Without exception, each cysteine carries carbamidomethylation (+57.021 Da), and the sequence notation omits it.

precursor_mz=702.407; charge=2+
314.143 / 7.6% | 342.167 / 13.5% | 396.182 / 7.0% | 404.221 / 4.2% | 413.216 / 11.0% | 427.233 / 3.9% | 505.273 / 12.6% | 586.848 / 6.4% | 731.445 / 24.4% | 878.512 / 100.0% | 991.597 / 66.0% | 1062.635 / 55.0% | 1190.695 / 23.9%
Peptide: VNQAIFLLTTGAR
Confidence: 0.50
Next best: VNQAIFLITTGAR 0.50
These differ only by I and L, which have the same mass.
Neutral mass: 1402.799 Da
Assignments (first sequence): 505.273 = y5, 731.445 = y7, 878.512 = y8, 991.597 = y9, 1062.635 = y10, 1190.695 = y11, 413.216 = b4, 586.848 = y11-H2O^2, 427.233 = int NQAI

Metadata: The sample comes from Arabidopsis thaliana. The digestion used trypsin. The experiment used Q Exactive as its mass spectrometer.